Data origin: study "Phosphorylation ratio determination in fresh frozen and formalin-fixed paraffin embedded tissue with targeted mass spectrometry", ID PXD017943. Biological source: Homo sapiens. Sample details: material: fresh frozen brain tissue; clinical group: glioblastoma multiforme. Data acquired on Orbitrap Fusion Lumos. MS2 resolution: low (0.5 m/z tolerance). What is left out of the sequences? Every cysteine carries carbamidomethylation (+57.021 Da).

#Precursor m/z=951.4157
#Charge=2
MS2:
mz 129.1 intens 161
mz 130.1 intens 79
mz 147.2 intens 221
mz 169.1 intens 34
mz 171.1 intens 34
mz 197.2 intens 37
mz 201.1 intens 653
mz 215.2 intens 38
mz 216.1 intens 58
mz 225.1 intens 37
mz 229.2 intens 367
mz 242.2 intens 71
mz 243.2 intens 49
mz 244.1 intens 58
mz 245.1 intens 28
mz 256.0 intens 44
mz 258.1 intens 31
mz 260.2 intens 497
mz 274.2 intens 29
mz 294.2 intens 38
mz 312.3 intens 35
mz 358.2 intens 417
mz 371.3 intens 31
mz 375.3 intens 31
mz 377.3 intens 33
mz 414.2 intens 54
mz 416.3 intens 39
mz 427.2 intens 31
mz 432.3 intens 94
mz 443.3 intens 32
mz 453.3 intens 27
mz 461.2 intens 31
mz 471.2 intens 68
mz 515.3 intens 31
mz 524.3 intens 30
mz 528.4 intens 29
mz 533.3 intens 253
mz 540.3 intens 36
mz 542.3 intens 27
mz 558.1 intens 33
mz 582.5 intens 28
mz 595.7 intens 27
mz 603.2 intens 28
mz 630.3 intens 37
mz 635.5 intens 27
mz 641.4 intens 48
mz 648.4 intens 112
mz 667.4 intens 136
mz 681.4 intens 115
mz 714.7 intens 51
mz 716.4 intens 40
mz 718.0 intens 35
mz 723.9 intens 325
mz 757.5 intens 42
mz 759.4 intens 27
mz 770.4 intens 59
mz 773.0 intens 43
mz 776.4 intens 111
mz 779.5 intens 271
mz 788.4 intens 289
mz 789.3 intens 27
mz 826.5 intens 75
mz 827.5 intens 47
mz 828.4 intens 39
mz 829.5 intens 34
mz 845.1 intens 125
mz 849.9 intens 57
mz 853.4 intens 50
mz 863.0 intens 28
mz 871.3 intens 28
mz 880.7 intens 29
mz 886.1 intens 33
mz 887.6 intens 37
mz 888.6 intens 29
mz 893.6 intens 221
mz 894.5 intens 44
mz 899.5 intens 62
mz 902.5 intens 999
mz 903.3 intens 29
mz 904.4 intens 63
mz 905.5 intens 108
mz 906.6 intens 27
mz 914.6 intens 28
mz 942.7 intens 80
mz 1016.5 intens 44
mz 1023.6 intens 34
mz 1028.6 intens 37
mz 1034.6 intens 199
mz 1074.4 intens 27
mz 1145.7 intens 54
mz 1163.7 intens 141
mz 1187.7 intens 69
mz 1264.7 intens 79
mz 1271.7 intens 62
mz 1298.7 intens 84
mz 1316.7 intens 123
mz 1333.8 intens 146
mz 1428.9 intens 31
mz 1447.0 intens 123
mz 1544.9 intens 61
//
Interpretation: DIEIS(ph)TEEEKDTGDLK - 0.70; else DIEIST(ph)EEEKDTGDLK - 0.25
Fragment annotation, assuming the first: prec-H3PO4²⁺ (902.5) | a(2) (201.1) | y(2) (260.2) | b(3) (358.2) | b(2) (229.2) | y(13)-H3PO4²⁺ (723.9) | y(14)-H3PO4²⁺ (788.4) | y(5) (533.3) | y(1) (147.2) | y(9) (1034.6) | y(1)-H2O (129.1) | y(10) (1163.7) | y(12)-H3PO4²⁺ (667.4) | y(15)-H3PO4²⁺ (845.1) | y(6) (648.4) | y(7) (776.4) | y(8) (905.5) | y(4) (432.3) | y(11) (1264.7) | y(2)-H2O (242.2) | b(4) (471.2) | b(11)-H3PO4 (1271.7) | b(8)-H3PO4 (899.5) | b(7)-H3PO4 (770.4) | y(10)-H2O (1145.7) | b(6)-H3PO4 (641.4) | y(9)-H2O (1016.5) | y(12)²⁺ (716.4) | y(6)-H2O (630.3) | y(8)-H2O (887.6) | b(9)-H3PO4 (1028.6) | b(5)-H3PO4 (540.3) | a(4) (443.3) | y(5)-H2O (515.3) | y(3) (375.3) | y(8) M+1 (906.6) | y(7)-NH3 (759.4)